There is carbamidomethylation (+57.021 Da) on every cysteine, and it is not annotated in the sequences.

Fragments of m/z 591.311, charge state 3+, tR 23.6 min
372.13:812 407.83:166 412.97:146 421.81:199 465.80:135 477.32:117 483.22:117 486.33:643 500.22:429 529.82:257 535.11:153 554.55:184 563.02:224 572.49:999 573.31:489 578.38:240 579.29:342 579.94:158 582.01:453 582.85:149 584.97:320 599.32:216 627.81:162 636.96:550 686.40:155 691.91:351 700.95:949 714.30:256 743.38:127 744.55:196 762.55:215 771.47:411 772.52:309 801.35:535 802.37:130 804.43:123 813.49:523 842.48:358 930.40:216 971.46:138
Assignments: 700.95 [b13++] | 372.13 [y3] | 486.33 [b9++] | 636.96 [b12++] | 801.35 [y7] | 813.49 [b15++] | 500.22 [y4] | 771.47 [y14++] | 842.48 [b8] | 691.91 [b13-H2O++] | 529.82 [b10++] | 714.30 [y6] | 578.38 [b11-H2O++] | 599.32 [y5] | 930.40 [y8] | 762.55 [y14-H2O++] | 421.81 [b8++] | 627.81 [b12-H2O++] | 686.40 [b6] | 971.46 [b9] | 465.80 [y8++] | 802.37 [y7 M+1] | 743.38 [b7] | 804.43 [b15-H2O++] | 483.22 [y4-NH3] | 477.32 [b9-H2O++]
ID: TEVRSLGVESDVQPQK
Estimated probability: 99%
Other contenders: n/a
Modified residues: none
Formula: C74H126N22O28
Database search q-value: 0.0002
Observed mass: 1770.911 Da
Residues whose order the peaks leave open: T1-E2, V3-L6, P14-Q15

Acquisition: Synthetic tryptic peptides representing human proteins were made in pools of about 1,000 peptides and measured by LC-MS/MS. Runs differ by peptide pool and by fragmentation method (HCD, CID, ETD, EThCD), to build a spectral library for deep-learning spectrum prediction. Note that the data were acquired on Orbitrap Fusion ETD with CID fragmentation. Fragment masses are of low resolution, good to about 0.5 m/z. The peptides are synthetic standards.